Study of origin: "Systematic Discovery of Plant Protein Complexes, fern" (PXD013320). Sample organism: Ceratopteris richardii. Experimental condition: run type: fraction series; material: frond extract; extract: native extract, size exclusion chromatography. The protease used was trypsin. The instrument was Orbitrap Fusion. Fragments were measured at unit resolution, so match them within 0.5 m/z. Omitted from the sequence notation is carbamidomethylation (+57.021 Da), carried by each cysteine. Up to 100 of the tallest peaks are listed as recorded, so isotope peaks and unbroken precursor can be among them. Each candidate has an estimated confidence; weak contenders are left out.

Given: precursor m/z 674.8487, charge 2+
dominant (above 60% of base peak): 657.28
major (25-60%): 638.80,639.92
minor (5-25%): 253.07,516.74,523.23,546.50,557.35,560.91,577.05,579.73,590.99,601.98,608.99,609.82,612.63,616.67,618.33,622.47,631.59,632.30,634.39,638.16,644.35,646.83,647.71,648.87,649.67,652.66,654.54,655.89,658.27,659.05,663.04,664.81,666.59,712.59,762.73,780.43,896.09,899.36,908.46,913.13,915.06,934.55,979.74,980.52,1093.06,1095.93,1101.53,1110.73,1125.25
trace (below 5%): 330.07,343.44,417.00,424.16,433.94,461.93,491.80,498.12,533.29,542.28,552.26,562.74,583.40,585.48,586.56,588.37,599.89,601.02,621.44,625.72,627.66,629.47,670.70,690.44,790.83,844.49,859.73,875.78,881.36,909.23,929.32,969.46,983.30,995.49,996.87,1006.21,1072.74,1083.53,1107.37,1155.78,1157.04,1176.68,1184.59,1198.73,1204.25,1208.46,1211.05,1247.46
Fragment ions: 780.43 y7+; 908.46 y8+; 844.49 b8+; 1101.53 b11+; 634.39 y6-H2O+; 516.74 y10-H2O++; 424.16 b5-NH3+; 552.26 b6-NH3+; 1083.53 b11-H2O+; 1184.59 b12-H2O+
Shortlist:
#1 IANAAQQM(ox)ASVTK (0.99)
Mods: oxidation on M8 | Calculated mass: 1347.6816 Da | Error: +0.9 ppm | Cleavages seen: 4 of 12 | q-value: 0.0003 | Measured neutral mass: 1347.683 Da